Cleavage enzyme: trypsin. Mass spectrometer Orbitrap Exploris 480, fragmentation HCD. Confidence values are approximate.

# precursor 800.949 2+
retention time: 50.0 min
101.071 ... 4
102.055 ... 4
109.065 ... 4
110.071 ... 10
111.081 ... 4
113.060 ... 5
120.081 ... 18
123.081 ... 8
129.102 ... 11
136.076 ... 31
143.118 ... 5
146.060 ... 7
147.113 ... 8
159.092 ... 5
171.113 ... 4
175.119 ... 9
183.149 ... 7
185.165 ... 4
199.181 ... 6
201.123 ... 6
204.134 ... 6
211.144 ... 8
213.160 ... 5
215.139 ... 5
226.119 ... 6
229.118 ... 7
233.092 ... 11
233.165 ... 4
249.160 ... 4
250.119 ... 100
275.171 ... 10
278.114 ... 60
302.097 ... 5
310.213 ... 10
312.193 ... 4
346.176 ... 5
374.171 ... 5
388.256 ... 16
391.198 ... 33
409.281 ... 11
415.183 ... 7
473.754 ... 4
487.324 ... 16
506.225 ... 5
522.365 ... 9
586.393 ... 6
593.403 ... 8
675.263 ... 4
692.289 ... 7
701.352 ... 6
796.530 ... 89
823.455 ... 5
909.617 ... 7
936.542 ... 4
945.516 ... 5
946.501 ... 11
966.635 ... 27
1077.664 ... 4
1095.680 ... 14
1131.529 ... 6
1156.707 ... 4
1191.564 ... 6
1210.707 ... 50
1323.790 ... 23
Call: NYIDQ(+0.98)GIPLVVLAGK, probability 0.99
Modified residues: deamidation on Q5
Elemental formula: C74H121N17O22
Intensity explained: 78%
Protein match: Aconitate hydratase (acnA, A0ABY3H1X5)
Position in protein: 775-789
Organism: Streptomyces albidoflavus
Fragment ions: a(2) at 250.119, y(8) at 796.530, b(2) at 278.114, y(12) at 1210.707, b(3) at 391.198, Y immonium at 136.076, y(10) at 966.635, y(13) at 1323.790, y(5) at 487.324, y(4) at 388.256, y(11) at 1095.680, int(PLVV) at 409.281, y(1)-H2O at 129.102, int(PLV) at 310.213, y(3) at 275.171, int(PLVVL) at 522.365, int(PLVVLA) at 593.403, int(IP) at 211.144, y(1) at 147.113, int(IDQ(+0.98)G) at 415.183, int(ID) at 229.118, b(6) at 692.289, y(9) at 909.617, int(IP-CO) at 183.149, y(6) at 586.393, int(ID-CO) at 201.123, y(2) at 204.134, b(3)-NH3 at 374.171, int(GI-CO) at 143.118, int(DQ(+0.98)G) at 302.097, b(4) at 506.225, int(LV) at 213.160, int(GI) at 171.113, int(LV-CO) at 185.165, b(6)-NH3 at 675.263